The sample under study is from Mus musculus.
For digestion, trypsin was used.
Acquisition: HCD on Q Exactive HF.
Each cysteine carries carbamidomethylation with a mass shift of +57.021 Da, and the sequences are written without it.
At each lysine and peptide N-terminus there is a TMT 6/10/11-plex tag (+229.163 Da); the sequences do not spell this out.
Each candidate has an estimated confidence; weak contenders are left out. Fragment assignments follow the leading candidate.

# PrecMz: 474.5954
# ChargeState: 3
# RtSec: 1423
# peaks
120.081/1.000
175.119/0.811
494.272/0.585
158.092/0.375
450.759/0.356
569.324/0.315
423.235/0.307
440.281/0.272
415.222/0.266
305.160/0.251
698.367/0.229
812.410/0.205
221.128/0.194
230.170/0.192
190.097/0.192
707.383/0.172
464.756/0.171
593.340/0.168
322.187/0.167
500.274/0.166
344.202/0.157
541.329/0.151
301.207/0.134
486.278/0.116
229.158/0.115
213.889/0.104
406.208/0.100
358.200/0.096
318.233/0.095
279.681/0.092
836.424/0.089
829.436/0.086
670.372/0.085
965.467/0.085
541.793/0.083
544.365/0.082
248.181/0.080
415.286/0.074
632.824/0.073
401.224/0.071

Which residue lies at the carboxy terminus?
Arginine (R).

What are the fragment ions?
- y_1, 175.119
- y_2, 322.187
- y_3, 423.235
- y_4, 494.272
- y_5, 593.340
- y_6, 707.383
- y_7, 836.424
- y_8, 965.467
- b_1, 301.207
- b_2++, 229.158
- b_4++, 358.200
- b_5, 829.436
- b_5++, 415.222
- b_6++, 464.756
- b_7++, 500.274
- y_1-NH3, 158.092
- y_2-NH3, 305.160
- y_3-NH3, 406.208
- b_2-NH3, 440.281
- b_3-NH3, 569.324
- b_4-NH3, 698.367
- b_5-NH3, 812.410
- b_8-H2O++, 541.793
- imm F, 120.081
- cleaved tag, 230.170

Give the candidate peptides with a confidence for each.
AREENVATFR
Confidence: 99%

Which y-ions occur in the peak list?
y1, y2, y3, y4, y5, y6, y7 and y8.